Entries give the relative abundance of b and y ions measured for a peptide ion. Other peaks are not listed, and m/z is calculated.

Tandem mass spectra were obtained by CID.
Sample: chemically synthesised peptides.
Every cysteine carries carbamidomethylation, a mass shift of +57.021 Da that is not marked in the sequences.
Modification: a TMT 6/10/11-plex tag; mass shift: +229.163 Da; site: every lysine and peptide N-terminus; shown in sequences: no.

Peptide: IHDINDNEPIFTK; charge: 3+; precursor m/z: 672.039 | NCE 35
    [376.276, 11.0] (y(1))
    [411.737, 2.0] (b(5)²⁺)
    [417.768, 31.0] (y(5)²⁺)
    [469.251, 9.0] (b(6)²⁺)
    [477.323, 22.0] (y(2))
    [480.313, 1.0] (b(2))
    [482.289, 1.0] (y(6)²⁺)
    [526.272, 11.0] (b(7)²⁺)
    [590.793, 100.0] (b(8)²⁺)
    [595.340, 3.0] (b(3))
    [624.392, 38.0] (y(3))
    [639.320, 12.0] (b(9)²⁺)
    [653.846, 3.0] (y(9)²⁺)
    [695.862, 30.0] (b(10)²⁺)
    [708.424, 4.0] (b(4))
    [710.388, 1.0] (y(10)²⁺)
    [737.476, 5.0] (y(4))
    [819.920, 7.0] (b(12)²⁺)
    [822.467, 2.0] (b(5))
    [834.529, 43.0] (y(5))
    [836.431, 2.0] (y(12)²⁺)
    [937.494, 3.0] (b(6))
    [963.571, 1.0] (y(6))
    [1051.537, 2.0] (b(7))
    [1077.614, 2.0] (y(7))
    [1180.580, 21.0] (b(8))

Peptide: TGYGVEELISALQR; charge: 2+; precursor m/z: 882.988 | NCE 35
    [303.178, 11.0] (y(2))
    [331.218, 19.0] (b(1))
    [388.239, 21.0] (b(2))
    [400.753, 3.0] (y(7)²⁺)
    [416.262, 9.0] (y(3))
    [487.299, 12.0] (y(4))
    [551.303, 40.0] (b(3))
    [574.331, 44.0] (y(5))
    [607.841, 3.0] (y(11)²⁺)
    [608.324, 44.0] (b(4))
    [687.415, 27.0] (y(6))
    [689.372, 6.0] (y(12)²⁺)
    [707.393, 54.0] (b(5))
    [800.499, 69.0] (y(7))
    [836.435, 64.0] (b(6))
    [929.541, 61.0] (y(8))
    [965.478, 100.0] (b(7))
    [1058.584, 58.0] (y(9))
    [1078.562, 69.0] (b(8))
    [1157.652, 19.0] (y(10))
    [1191.646, 60.0] (b(9))
    [1214.674, 77.0] (y(11))
    [1278.678, 21.0] (b(10))
    [1349.715, 16.0] (b(11))
    [1377.737, 24.0] (y(12))
    [1434.759, 65.0] (y(13))
    [1462.799, 21.0] (b(12))
    [1590.858, 34.0] (b(13))

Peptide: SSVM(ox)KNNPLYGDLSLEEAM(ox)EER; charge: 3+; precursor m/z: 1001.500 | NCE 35
    [618.345, 42.8] (b(7)²⁺)
    [651.277, 14.3] (y(5))
    [723.413, 57.1] (b(9)²⁺)
    [780.319, 14.3] (y(6))
    [804.945, 71.4] (b(10)²⁺)
    [833.455, 14.3] (b(11)²⁺)
    [890.969, 85.7] (b(12)²⁺)
    [947.511, 100.0] (b(13)²⁺)
    [1109.478, 28.6] (y(9))
    [1112.090, 28.6] (b(16)²⁺)
    [1177.081, 28.6] (y(18)²⁺)
    [1222.562, 57.1] (y(10))
    [1394.610, 42.8] (y(12))
    [1414.690, 28.6] (b(21)²⁺)
    [1557.674, 28.6] (y(13))

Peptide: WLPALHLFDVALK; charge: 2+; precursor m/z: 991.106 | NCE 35
    [376.276, 14.0] (y(1))
    [416.250, 36.0] (b(1))
    [474.287, 2.0] (b(6)²⁺)
    [489.360, 13.0] (y(2))
    [529.334, 58.0] (b(2))
    [530.829, 11.0] (b(7)²⁺)
    [560.397, 17.0] (y(3))
    [586.355, 2.0] (y(8)²⁺)
    [604.363, 1.0] (b(8)²⁺)
    [626.386, 2.0] (b(3))
    [659.465, 48.0] (y(4))
    [661.877, 7.0] (b(9)²⁺)
    [697.423, 22.0] (b(4))
    [711.411, 4.0] (b(10)²⁺)
    [726.942, 6.0] (y(11)²⁺)
    [746.929, 4.0] (b(11)²⁺)
    [774.492, 17.0] (y(5))
    [783.484, 15.0] (y(12)²⁺)
    [803.471, 1.0] (b(12)²⁺)
    [810.508, 29.0] (b(5))
    [921.561, 32.0] (y(6))
    [947.566, 20.0] (b(6))
    [1034.645, 25.0] (y(7))
    [1060.651, 13.0] (b(7))
    [1171.704, 41.0] (y(8))
    [1207.719, 8.0] (b(8))
    [1284.788, 10.0] (y(9))
    [1322.746, 37.0] (b(9))
    [1355.825, 4.0] (y(10))
    [1421.814, 9.0] (b(10))
    [1452.878, 100.0] (y(11))
    [1492.851, 9.0] (b(11))
    [1565.962, 14.0] (y(12))
    [1605.935, 8.0] (b(12))

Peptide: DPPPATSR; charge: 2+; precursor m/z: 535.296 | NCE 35
    [175.119, 3.0] (y(1))
    [345.197, 97.0] (b(1))
    [363.199, 2.0] (y(3))
    [442.250, 2.0] (b(2))
    [628.341, 2.0] (y(6))
    [707.393, 7.0] (b(5))
    [725.394, 100.0] (y(7))
    [808.440, 2.0] (b(6))
    [895.472, 3.0] (b(7))

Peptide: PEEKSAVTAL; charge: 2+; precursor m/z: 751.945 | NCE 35
    [456.266, 11.0] (b(2))
    [515.303, 15.0] (b(5)²⁺)
    [550.821, 70.0] (b(6)²⁺)
    [585.308, 10.0] (b(3))
    [600.355, 99.0] (b(7)²⁺)
    [650.879, 100.0] (b(8)²⁺)
    [686.398, 88.0] (b(9)²⁺)
    [918.582, 8.0] (y(7))
    [942.566, 2.0] (b(4))
    [1029.598, 2.0] (b(5))
    [1047.625, 8.0] (y(8))
    [1100.635, 3.0] (b(6))
    [1176.667, 1.0] (y(9))
    [1199.704, 4.0] (b(7))

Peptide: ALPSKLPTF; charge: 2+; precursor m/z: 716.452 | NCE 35
    [267.134, 2.0] (y(2))
    [301.207, 45.0] (b(1))
    [364.187, 7.0] (y(3))
    [414.291, 59.0] (b(2))
    [477.271, 4.0] (y(4))
    [478.321, 48.0] (b(5)²⁺)
    [509.810, 4.0] (y(7)²⁺)
    [511.344, 1.0] (b(3))
    [534.863, 100.0] (b(6)²⁺)
    [566.352, 5.0] (y(8)²⁺)
    [583.389, 5.0] (b(7)²⁺)
    [598.376, 9.0] (b(4))
    [633.913, 29.0] (b(8)²⁺)
    [834.529, 4.0] (y(5))
    [921.561, 5.0] (y(6))
    [955.634, 7.0] (b(5))
    [1018.613, 100.0] (y(7))
    [1068.718, 16.0] (b(6))
    [1131.698, 18.0] (y(8))

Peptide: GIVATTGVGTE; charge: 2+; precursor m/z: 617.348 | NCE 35
    [249.108, 11.5] (y(2))
    [306.130, 32.7] (y(3))
    [400.276, 5.8] (b(2))
    [405.198, 7.7] (y(4))
    [462.219, 21.2] (y(5))
    [499.344, 15.4] (b(3))
    [563.267, 32.7] (y(6))
    [570.381, 23.1] (b(4))
    [664.315, 15.4] (y(7))
    [671.429, 30.8] (b(5))
    [735.352, 11.5] (y(8))
    [772.477, 30.8] (b(6))
    [829.498, 19.2] (b(7))
    [834.420, 5.8] (y(9))
    [928.567, 100.0] (b(8))
    [985.588, 21.2] (b(9))
    [1086.636, 5.8] (b(10))

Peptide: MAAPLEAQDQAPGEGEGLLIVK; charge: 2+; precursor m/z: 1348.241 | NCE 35
    [376.276, 3.0] (y(1))
    [432.248, 15.0] (b(2))
    [475.344, 21.0] (y(2))
    [503.285, 31.0] (b(3))
    [588.428, 20.0] (y(3))
    [600.338, 3.0] (b(4))
    [670.903, 1.0] (y(11)²⁺)
    [701.512, 15.0] (y(4))
    [713.422, 12.0] (b(5))
    [814.596, 9.0] (y(5))
    [842.464, 39.0] (b(6))
    [871.618, 33.0] (y(6))
    [913.501, 19.0] (b(7))
    [1000.660, 6.0] (y(7))
    [1041.560, 22.0] (b(8))
    [1057.682, 46.0] (y(8))
    [1097.102, 4.0] (y(19)²⁺)
    [1132.620, 1.0] (y(20)²⁺)
    [1156.587, 100.0] (b(9))
    [1186.724, 9.0] (y(9))
    [1243.746, 11.0] (y(10))
    [1284.646, 61.0] (b(10))
    [1355.683, 55.0] (b(11))
    [1411.836, 31.0] (y(12))
    [1452.735, 2.0] (b(12))
    [1509.757, 3.0] (b(13))
    [1539.894, 34.0] (y(13))
    [1638.799, 18.0] (b(14))
    [1654.921, 15.0] (y(14))
    [1695.821, 2.0] (b(15))
    [1782.980, 7.0] (y(15))
    [1824.864, 10.0] (b(16))
    [1854.017, 18.0] (y(16))
    [1881.885, 2.0] (b(17))
    [1983.060, 5.0] (y(17))
    [1994.969, 6.0] (b(18))

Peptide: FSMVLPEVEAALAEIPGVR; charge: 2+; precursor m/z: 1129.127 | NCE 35
    [377.239, 8.0] (b(1))
    [428.262, 8.0] (y(4))
    [464.271, 14.0] (b(2))
    [541.346, 14.0] (y(5))
    [595.311, 45.0] (b(3))
    [670.388, 3.0] (y(6))
    [694.380, 72.0] (b(4))
    [741.425, 6.0] (y(7))
    [807.464, 75.0] (b(5))
    [854.509, 5.0] (y(8))
    [925.547, 5.0] (y(9))
    [996.584, 16.0] (y(10))
    [1033.559, 9.0] (b(7))
    [1132.627, 2.0] (b(8))
    [1224.695, 12.0] (y(12))
    [1261.670, 7.0] (b(9))
    [1332.707, 4.0] (b(10))
    [1353.737, 3.0] (y(13))
    [1403.744, 5.0] (b(11))
    [1450.790, 100.0] (y(14))
    [1516.828, 4.0] (b(12))
    [1563.874, 27.0] (y(15))
    [1587.865, 4.0] (b(13))
    [1662.943, 9.0] (y(16))
    [1716.908, 8.0] (b(14))
    [1793.983, 4.0] (y(17))
    [1829.992, 5.0] (b(15))
    [1881.015, 5.0] (y(18))

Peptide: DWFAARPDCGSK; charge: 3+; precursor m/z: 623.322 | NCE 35
    [345.197, 12.0] (b(1))
    [376.276, 7.0] (y(1))
    [446.723, 4.0] (y(6)²⁺)
    [463.308, 3.0] (y(2))
    [488.764, 17.0] (b(6)²⁺)
    [520.329, 8.0] (y(3))
    [524.774, 2.0] (y(7)²⁺)
    [531.276, 4.0] (b(2))
    [537.290, 1.0] (b(7)²⁺)
    [560.293, 3.0] (y(8)²⁺)
    [594.804, 100.0] (b(8)²⁺)
    [595.811, 22.0] (y(9)²⁺)
    [669.345, 7.0] (y(10)²⁺)
    [674.819, 2.0] (b(9)²⁺)
    [678.345, 7.0] (b(3))
    [680.360, 46.0] (y(4))
    [746.846, 2.0] (b(11)²⁺)
    [749.382, 9.0] (b(4))
    [762.385, 36.0] (y(11)²⁺)
    [795.387, 2.0] (y(5))
    [820.419, 13.0] (b(5))
    [892.440, 15.0] (y(6))
    [1048.541, 2.0] (y(7))
    [1188.600, 2.0] (b(8))

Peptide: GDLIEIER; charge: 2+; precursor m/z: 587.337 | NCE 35
    [175.119, 18.0] (y(1))
    [287.192, 9.0] (b(1))
    [304.162, 3.0] (y(2))
    [330.190, 4.0] (y(5)²⁺)
    [402.219, 63.0] (b(2))
    [417.246, 54.0] (y(3))
    [515.303, 20.0] (b(3))
    [546.288, 6.0] (y(4))
    [628.387, 29.0] (b(4))
    [659.372, 7.0] (y(5))
    [757.429, 100.0] (b(5))
    [772.456, 64.0] (y(6))
    [870.513, 34.0] (b(6))
    [887.483, 5.0] (y(7))
    [999.556, 64.0] (b(7))

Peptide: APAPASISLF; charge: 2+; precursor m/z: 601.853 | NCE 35
    [279.170, 28.6] (y(2))
    [366.202, 28.6] (y(3))
    [469.297, 42.9] (b(3))
    [566.318, 100.0] (y(5))
    [637.356, 14.3] (y(6))
    [724.419, 14.3] (b(6))
    [734.408, 28.6] (y(7))
    [837.503, 71.4] (b(7))
    [924.535, 42.9] (b(8))

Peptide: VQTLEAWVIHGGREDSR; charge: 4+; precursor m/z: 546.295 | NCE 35
    [175.119, 2.1] (y(1))
    [259.460, 1.1] (y(7)³⁺)
    [262.151, 45.2] (y(2))
    [305.146, 5.4] (y(8)³⁺)
    [329.239, 6.5] (b(1))
    [331.664, 1.1] (y(5)²⁺)
    [342.841, 6.5] (y(9)³⁺)
    [360.175, 3.2] (y(6)²⁺)
    [375.863, 20.4] (y(10)³⁺)
    [377.178, 5.4] (y(3))
    [388.686, 6.5] (y(7)²⁺)
    [437.890, 22.6] (y(11)³⁺)
    [457.297, 32.3] (b(2))
    [461.569, 39.8] (y(12)³⁺)
    [504.583, 16.1] (y(13)³⁺)
    [506.221, 5.4] (y(4))
    [513.757, 59.1] (y(9)²⁺)
    [558.345, 40.9] (b(3))
    [559.653, 10.8] (b(13)³⁺)
    [563.292, 67.7] (y(10)²⁺)
    [575.960, 2.1] (y(15)³⁺)
    [602.667, 3.2] (b(14)³⁺)
    [618.647, 3.2] (y(16)³⁺)
    [641.009, 86.0] (b(15)³⁺)
    [656.331, 92.5] (y(11)²⁺)
    [662.322, 2.1] (y(5))
    [670.020, 3.2] (b(16)³⁺)
    [671.429, 20.4] (b(4))
    [691.850, 82.8] (y(12)²⁺)
    [703.903, 11.8] (b(10)²⁺)
    [719.343, 2.1] (y(6))
    [732.414, 3.2] (b(11)²⁺)
    [756.371, 100.0] (y(13)²⁺)
    [800.472, 25.8] (b(5))
    [812.913, 5.4] (y(14)²⁺)
    [863.437, 2.1] (y(15)²⁺)
    [871.509, 33.3] (b(6))
    [1057.588, 4.3] (b(7))